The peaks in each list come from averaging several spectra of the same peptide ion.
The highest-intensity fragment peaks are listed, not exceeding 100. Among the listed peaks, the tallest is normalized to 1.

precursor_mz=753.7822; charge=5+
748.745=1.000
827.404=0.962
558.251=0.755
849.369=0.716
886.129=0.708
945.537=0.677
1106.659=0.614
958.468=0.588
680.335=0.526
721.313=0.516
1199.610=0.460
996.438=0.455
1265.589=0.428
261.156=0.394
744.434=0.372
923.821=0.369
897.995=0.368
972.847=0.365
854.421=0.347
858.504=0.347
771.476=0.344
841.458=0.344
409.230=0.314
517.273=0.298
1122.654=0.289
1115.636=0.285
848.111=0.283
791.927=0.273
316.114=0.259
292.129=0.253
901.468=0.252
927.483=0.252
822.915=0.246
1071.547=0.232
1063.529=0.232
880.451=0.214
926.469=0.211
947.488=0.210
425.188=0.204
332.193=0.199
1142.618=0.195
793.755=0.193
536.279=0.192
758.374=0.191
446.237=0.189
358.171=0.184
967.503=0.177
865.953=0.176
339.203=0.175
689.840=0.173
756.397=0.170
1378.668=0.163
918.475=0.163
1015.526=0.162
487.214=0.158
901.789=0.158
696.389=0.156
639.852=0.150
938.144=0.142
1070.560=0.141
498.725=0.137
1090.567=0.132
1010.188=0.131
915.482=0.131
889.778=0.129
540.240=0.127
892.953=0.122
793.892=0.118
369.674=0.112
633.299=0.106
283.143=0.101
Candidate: NKDEAYQFLNYLLRPDVVAHISDHVFYANANK - 0.99
Chemical formula: C172H254N46O50
Calculated mass: 3763.8747 Da
Share of listed intensity explained: 51%
Bonds covered: 22 of 31
Source protein: Putrescine-binding periplasmic protein PotF (potF, P31133)
Taxon: Escherichia coli
Fragment assignments:
- 261.156: y2+
- 292.129: internal YQ
- 316.114: internal DEA
- 332.193: y3+
- 358.171: b3+
- 425.188: b7++
- 446.237: y4+
- 487.214: b4+
- 498.725: b8++
- 517.273: y5+
- 540.240: b5-H2O+
- 558.251: b5+
- 633.299: y11++
- 680.335: y6+
- 689.840: y12++
- 721.313: b6+
- 758.374: y13++
- 793.755: y21+++
- 793.892: y14++
- 827.404: y7+
- 848.111: y22+++
- 849.369: b7+
- 886.129: y23+++
- 892.953: y16++
- 901.468: b23+++
- 901.789: b23+++ isotope
- 923.821: y24+++
- 926.469: y8+
- 972.847: y25+++
- 996.438: b8+
- 1015.526: y26+++
- 1063.529: y9+
- 1265.589: y11+
- 1378.668: y12+

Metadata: The sample derives from Escherichia coli. Fragmentation: HCD.